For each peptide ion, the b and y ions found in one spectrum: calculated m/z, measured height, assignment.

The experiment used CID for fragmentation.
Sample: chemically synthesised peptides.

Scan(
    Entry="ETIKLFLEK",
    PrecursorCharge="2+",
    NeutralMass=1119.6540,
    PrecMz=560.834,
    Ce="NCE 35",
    mz_array=[991.6187, 974.5557, 890.5710, 845.5131, 777.4869, 732.4291, 649.3920, 585.3607, 536.3079, 496.3130, 487.7815, 472.2766, 445.7891, 389.2471, 389.2395, 344.1816, 325.1996, 276.1554, 231.0975],
    intensity_array=[2, 36, 43, 17, 78, 10, 100, 10, 78, 60, 7, 5, 41, 38, 38, 3, 1, 19, 8],
    label=["y8", "b8", "y7", "b7", "y6", "b6", "y5", "b5", "y4", "y8^2+", "b8^2+", "b4", "y7^2+", "y6^2+", "y3", "b3", "y5^2+", "y2", "b2"]
)

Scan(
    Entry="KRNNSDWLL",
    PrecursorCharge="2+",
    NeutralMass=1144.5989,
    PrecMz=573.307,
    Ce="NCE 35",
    mz_array=[1017.5112, 1014.5115, 901.4275, 861.4101, 747.3672, 715.3482, 633.3243, 600.3212, 546.2922, 513.2892, 509.2592, 507.7594, 451.2174, 431.2653, 399.2463, 358.1777, 285.2033, 257.1483, 245.1860],
    intensity_array=[2, 2, 10, 1, 1, 38, 1, 3, 1, 3, 1, 100, 16, 6, 1, 2, 2, 1, 4],
    label=["y8", "b8", "b7", "y7", "y6", "b6", "y5", "b5", "y4", "b4", "y8^2+", "b8^2+", "b7^2+", "y3", "b3", "b6^2+", "b2", "b4^2+", "y2"]
)

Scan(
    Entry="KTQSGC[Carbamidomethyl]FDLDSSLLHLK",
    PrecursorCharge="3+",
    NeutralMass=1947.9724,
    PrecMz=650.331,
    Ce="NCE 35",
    mz_array=[1591.7784, 1552.7312, 1504.7465, 1447.7250, 1439.6471, 1326.5631, 1287.6943, 1239.5310, 1152.4990, 1140.6259, 1037.4720, 1025.5990, 924.3880, 912.5149, 910.9460, 901.9407, 860.4222, 845.3987, 809.3610, 797.4880, 796.3929, 776.8692, 752.8768, 724.3661, 720.3272, 710.4559, 663.7852, 662.2927, 644.3508, 623.4239, 620.2692, 576.7531, 570.8166, 519.2397, 513.3031, 510.3398, 502.2620, 462.6976, 456.7611, 445.2405, 405.1842, 399.2476, 397.2558, 358.2085, 355.7316, 331.6500, 312.2156, 260.1969, 230.1499, 223.1239, 199.1315],
    intensity_array=[1, 2, 1, 1, 1, 1, 2, 1, 10, 6, 9, 15, 59, 95, 100, 49, 18, 40, 14, 63, 25, 5, 7, 6, 4, 38, 10, 18, 18, 35, 18, 12, 11, 7, 28, 41, 5, 14, 12, 7, 7, 21, 21, 6, 5, 1, 2, 12, 4, 1, 1],
    label=["y14", "b14", "y13", "y12", "b13", "b12", "y11", "b11", "b10", "y10", "b9", "y9", "b8", "y8", "y16^2+", "b16^2+", "y15^2+", "b15^2+", "b7", "y7", "y14^2+", "b14^2+", "y13^2+", "y12^2+", "b13^2+", "y6", "b12^2+", "b6", "y11^2+", "y5", "b11^2+", "b10^2+", "y10^2+", "b9^2+", "y9^2+", "y4", "b5", "b8^2+", "y8^2+", "b4", "b7^2+", "y7^2+", "y3", "b3", "y6^2+", "b6^2+", "y5^2+", "y2", "b2", "b4^2+", "y3^2+"]
)

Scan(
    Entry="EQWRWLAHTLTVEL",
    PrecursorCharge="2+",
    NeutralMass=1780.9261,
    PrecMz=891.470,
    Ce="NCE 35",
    mz_array=[1524.8322, 1521.7961, 1422.7277, 1338.7528, 1321.6801, 1208.5959, 1182.6517, 1107.5482, 996.5724, 970.4894, 899.4523, 825.9230, 812.4512, 786.3682, 762.9197, 761.4017, 711.8675, 675.3923, 661.3436, 604.8016, 600.2889, 574.3447, 554.2778, 485.7483, 461.2606, 444.1878, 442.2478, 360.2129, 261.1445],
    intensity_array=[1, 1, 1, 1, 8, 12, 3, 25, 2, 23, 13, 100, 13, 7, 6, 28, 39, 6, 20, 10, 5, 5, 4, 1, 3, 1, 1, 2, 1],
    label=["y12", "b12", "b11", "y11", "b10", "b9", "y10", "b8", "y9", "b7", "b6", "b13^2+", "y7", "b5", "y12^2+", "b12^2+", "b11^2+", "y6", "b10^2+", "b9^2+", "b4", "y5", "b8^2+", "b7^2+", "y4", "b3", "y8^2+", "y3", "y2"]
)

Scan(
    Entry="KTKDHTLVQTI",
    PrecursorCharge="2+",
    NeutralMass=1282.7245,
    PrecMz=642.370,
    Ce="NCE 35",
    mz_array=[1155.6368, 1152.6372, 1054.5891, 1051.5895, 926.4942, 923.5309, 824.4625, 811.4672, 711.3784, 674.4083, 610.3307, 578.3220, 576.8222, 573.3607, 526.2984, 473.2718, 462.2691, 460.2766, 412.7349, 406.2372, 361.2082, 358.2449, 356.1928, 233.1496, 230.1499],
    intensity_array=[5, 1, 3, 13, 3, 39, 20, 20, 6, 1, 35, 33, 100, 4, 62, 11, 5, 8, 1, 1, 6, 5, 6, 7, 3],
    label=["y10", "b10", "y9", "b9", "y8", "b8", "b7", "y7", "b6", "y6", "b5", "y10^2+", "b10^2+", "y5", "b9^2+", "b4", "b8^2+", "y4", "b7^2+", "y7^2+", "y3", "b3", "b6^2+", "y2", "b2"]
)

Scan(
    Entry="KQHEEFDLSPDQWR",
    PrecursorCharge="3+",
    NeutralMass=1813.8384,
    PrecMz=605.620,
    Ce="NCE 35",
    mz_array=[1326.5961, 1163.5480, 1114.5164, 1027.4844, 1016.4796, 914.4003, 901.4526, 843.8790, 799.3734, 788.3686, 727.8309, 701.3365, 663.8017, 652.3049, 604.2838, 582.2776, 557.7618, 523.2623, 514.2458, 508.7434, 489.2568, 457.7038, 451.2299, 400.1903, 394.6879, 394.2197, 361.1983, 351.1719, 326.6561, 262.1348, 257.1608, 245.1321, 181.1028, 175.1190],
    intensity_array=[1, 1, 13, 7, 2, 5, 5, 1, 2, 22, 3, 78, 2, 3, 1, 2, 100, 2, 35, 2, 10, 17, 2, 6, 12, 1, 5, 39, 1, 1, 1, 1, 1, 1],
    label=["b11", "y9", "b9", "b8", "y8", "b7", "y7", "y13^2+", "b6", "y6", "b12^2+", "y5", "b11^2+", "b5", "y4", "y9^2+", "b9^2+", "b4", "b8^2+", "y8^2+", "y3", "b7^2+", "y7^2+", "b6^2+", "y6^2+", "b3", "y2", "y5^2+", "b5^2+", "b4^2+", "b2", "y3^2+", "y2^2+", "y1"]
)

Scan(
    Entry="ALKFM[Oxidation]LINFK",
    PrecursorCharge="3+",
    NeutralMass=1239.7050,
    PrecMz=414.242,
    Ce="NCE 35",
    mz_array=[947.5383, 928.4961, 833.4954, 781.4277, 720.4113, 634.3923, 607.3272, 585.3412, 547.8070, 521.3082, 474.2728, 464.7517, 460.2918, 417.2513, 408.2242, 391.2175, 360.7093, 317.6998, 313.2234, 304.1673, 294.1812, 261.1577, 230.6496, 185.1284, 157.1153, 147.1128],
    intensity_array=[1, 5, 1, 1, 13, 18, 12, 100, 1, 31, 1, 12, 2, 1, 34, 9, 11, 3, 1, 14, 3, 4, 1, 33, 51, 1],
    label=["b8", "y7", "b7", "y6", "b6", "y5", "b5", "y9^2+", "b9^2+", "y4", "b8^2+", "y7^2+", "b4", "b7^2+", "y3", "y6^2+", "b6^2+", "y5^2+", "b3", "b5^2+", "y2", "y4^2+", "b4^2+", "b2", "b3^2+", "y1"]
)

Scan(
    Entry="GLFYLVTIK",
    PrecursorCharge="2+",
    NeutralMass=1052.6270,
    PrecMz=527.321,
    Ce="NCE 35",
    mz_array=[996.6129, 907.5287, 883.5287, 794.4447, 736.4603, 693.3970, 594.3286, 573.3970, 481.2445, 460.3130, 442.2680, 361.2445, 318.1812, 287.2021, 260.1969, 171.1128],
    intensity_array=[1, 5, 76, 10, 59, 36, 26, 28, 11, 33, 100, 37, 19, 1, 4, 9],
    label=["y8", "b8", "y7", "b7", "y6", "b6", "b5", "y5", "b4", "y4", "y7^2+", "y3", "b3", "y5^2+", "y2", "b2"]
)

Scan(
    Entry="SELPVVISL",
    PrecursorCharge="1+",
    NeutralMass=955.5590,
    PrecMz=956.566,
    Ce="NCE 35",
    mz_array=[869.5342, 825.4716, 740.4916, 738.4396, 627.4076, 625.3555, 530.3548, 526.2871, 431.2864, 427.2187, 332.2180, 330.1660],
    intensity_array=[1, 52, 13, 100, 43, 62, 1, 8, 1, 2, 1, 3],
    label=["y8", "b8", "y7", "b7", "y6", "b6", "y5", "b5", "y4", "b4", "y3", "b3"]
)

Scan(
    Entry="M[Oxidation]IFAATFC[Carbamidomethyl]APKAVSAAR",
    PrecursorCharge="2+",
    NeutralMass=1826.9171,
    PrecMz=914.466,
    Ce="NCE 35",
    mz_array=[1680.8890, 1653.8127, 1582.7756, 1567.8049, 1511.7385, 1424.7065, 1420.7366, 1349.6995, 1325.6381, 1278.6624, 1254.6010, 1177.6146, 1126.5060, 1030.5463, 1029.4532, 958.4161, 870.5156, 840.9481, 827.4100, 799.4785, 798.3855, 791.8915, 784.4061, 710.8719, 702.4257, 675.3533, 663.3227, 651.3171, 639.8348, 589.3110, 574.3307, 550.2694, 503.2936, 479.2323, 408.1952, 404.2252, 400.2429, 317.1932, 261.1267],
    intensity_array=[9, 13, 5, 17, 4, 14, 13, 23, 9, 50, 6, 50, 5, 55, 12, 10, 100, 30, 13, 57, 13, 15, 63, 26, 22, 8, 7, 11, 13, 8, 11, 10, 9, 6, 11, 17, 4, 1, 1],
    label=["y16", "b16", "b15", "y15", "b14", "b13", "y14", "y13", "b12", "y12", "b11", "y11", "b10", "y10", "b9", "b8", "y9", "y16^2+", "b16^2+", "y8", "b7", "b15^2+", "y15^2+", "y14^2+", "y7", "y13^2+", "b12^2+", "b6", "y12^2+", "y11^2+", "y6", "b5", "y5", "b4", "b3", "y4", "y8^2+", "y3", "b2"]
)

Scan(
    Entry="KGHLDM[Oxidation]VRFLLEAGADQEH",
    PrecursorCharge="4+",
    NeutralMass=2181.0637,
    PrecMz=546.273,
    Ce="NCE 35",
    mz_array=[1326.7351, 1082.5112, 969.4272, 953.4985, 949.4831, 930.4515, 885.4538, 873.9094, 856.3431, 827.9403, 816.3959, 797.3975, 792.4218, 763.9110, 742.8782, 728.3925, 727.3005, 698.3290, 685.3302, 676.3387, 666.3231, 663.8712, 656.2634, 633.3245, 615.2935, 607.3292, 599.2420, 590.6383, 552.2960, 551.2936, 528.6169, 528.2049, 509.6098, 485.9308, 485.2173, 477.2529, 462.5651, 442.9165, 436.2667, 428.6752, 413.1779, 405.2219, 399.2024, 367.5272, 364.1539, 349.6682, 328.6353, 323.1826, 300.1246, 285.1194, 276.1505, 264.6061, 233.4479, 207.0926, 186.1237, 184.4361, 156.0768],
    intensity_array=[1, 1, 1, 1, 1, 1, 1, 1, 1, 3, 1, 1, 46, 38, 2, 100, 13, 3, 2, 2, 1, 22, 31, 2, 1, 5, 17, 7, 2, 1, 71, 71, 51, 43, 1, 2, 1, 7, 1, 2, 5, 3, 1, 1, 22, 1, 14, 1, 8, 2, 1, 2, 1, 1, 1, 1, 2],
    label=["b11", "y10", "y9", "b8", "b17^2+", "y16^2+", "b16^2+", "y15^2+", "y8", "b15^2+", "y14^2+", "b7", "b14^2+", "b13^2+", "y13^2+", "b12^2+", "y7", "b6", "y18^3+", "b18^3+", "y17^3+", "b11^2+", "y6", "b17^3+", "y11^2+", "b10^2+", "y5", "b16^3+", "b15^3+", "b5", "b14^3+", "y4", "b13^3+", "b12^3+", "y9^2+", "b8^2+", "y12^3+", "b11^3+", "b4", "y8^2+", "y3", "b10^3+", "b7^2+", "b9^3+", "y7^2+", "b6^2+", "y6^2+", "b3", "y5^2+", "y2", "b5^2+", "y4^2+", "b6^3+", "y3^2+", "b2", "b5^3+", "y1"]
)